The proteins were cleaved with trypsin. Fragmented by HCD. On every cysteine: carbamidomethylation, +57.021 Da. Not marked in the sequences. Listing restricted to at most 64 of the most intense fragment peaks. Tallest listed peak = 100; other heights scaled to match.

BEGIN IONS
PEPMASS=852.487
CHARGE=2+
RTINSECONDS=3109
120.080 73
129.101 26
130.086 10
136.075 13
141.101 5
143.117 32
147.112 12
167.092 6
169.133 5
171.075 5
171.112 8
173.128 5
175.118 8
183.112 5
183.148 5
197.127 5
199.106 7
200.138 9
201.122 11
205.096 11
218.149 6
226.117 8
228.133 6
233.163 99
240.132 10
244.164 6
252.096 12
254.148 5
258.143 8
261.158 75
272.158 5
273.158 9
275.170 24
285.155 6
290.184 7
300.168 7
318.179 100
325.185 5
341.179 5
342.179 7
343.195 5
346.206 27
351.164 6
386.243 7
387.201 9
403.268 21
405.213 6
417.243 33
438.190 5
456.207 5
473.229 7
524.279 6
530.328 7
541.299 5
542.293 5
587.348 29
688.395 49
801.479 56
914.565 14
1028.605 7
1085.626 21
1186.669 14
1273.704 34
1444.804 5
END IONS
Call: LFGISTGNIITGLAAGAK
Probability: 0.99
PTMs: none
Chemical formula: C77H130N20O23
Calculated mass: 1702.9618 Da
Cleavages seen: 16 of 17
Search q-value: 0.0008
Neutral mass: 1702.959 Da
Marked peaks:
147.112 y1
218.149 y2
275.170 y3
346.206 y4
417.243 y5
530.328 y6
587.348 y7
688.395 y8
801.479 y9
914.565 y10
1028.605 y11
1085.626 y12
1186.669 y13
1273.704 y14
261.158 b2
318.179 b3
129.101 y1-18
130.086 y1-17
200.138 y2-18
201.122 y2-17
258.143 y3-17
300.168 b3-18
233.163 a2
290.184 a3
143.117 int GI-28
171.112 int GI
205.096 int FG
228.133 int NI
254.148 int ITG-18
272.158 int ITG
285.155 int GNI
343.195 int TGLA
405.213 int FGIS
120.080 immonium F